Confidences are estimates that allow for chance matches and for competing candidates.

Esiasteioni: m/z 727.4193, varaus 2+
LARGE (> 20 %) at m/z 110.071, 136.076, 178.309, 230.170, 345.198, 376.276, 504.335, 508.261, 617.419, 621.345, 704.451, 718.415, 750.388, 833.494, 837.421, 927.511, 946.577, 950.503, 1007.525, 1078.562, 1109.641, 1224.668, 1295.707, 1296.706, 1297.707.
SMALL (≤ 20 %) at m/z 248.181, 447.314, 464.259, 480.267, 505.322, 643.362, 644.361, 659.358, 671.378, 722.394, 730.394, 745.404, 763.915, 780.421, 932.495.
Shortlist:
1. [+229.1629]-DYLESLGAK[+229.1629], 99%
PTMs: a TMT 6/10/11-plex tag on the N-terminus and a TMT 6/10/11-plex tag on K9; Formula: C60[13C]8H110N12[15N]2O20; Theoretical neutral mass: 1452.8230 Da; Error: +0.7 ppm; Taxon: Arabidopsis thaliana; Residues whose order the peaks leave open: none
Ion assignments:
- 136.076: Imm-Y
- 230.170: tag ion
- 345.198: b1
- 376.276: y1
- 447.314: y2
- 480.267: a2
- 504.335: y3
- 508.261: b2
- 617.419: y4
- 621.345: b3
- 704.451: y5
- 718.415: precursor-18^2
- 722.394: a4
- 750.388: b4
- 833.494: y6
- 837.421: b5
- 932.495: b6-18
- 946.577: y7
- 950.503: b6
- 1007.525: b7
- 1078.562: b8
- 1109.641: y8

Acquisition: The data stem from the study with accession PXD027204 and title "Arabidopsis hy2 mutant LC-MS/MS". The material is from Arabidopsis thaliana. Conditions of this sample: strain: Col-4; material: seedlings; genotype: wild type; medium: half-strength Murashige and Skoog, 1% sucrose, agar; fraction: 5. The sample was digested using trypsin. Instrument: Orbitrap Fusion Lumos, HCD.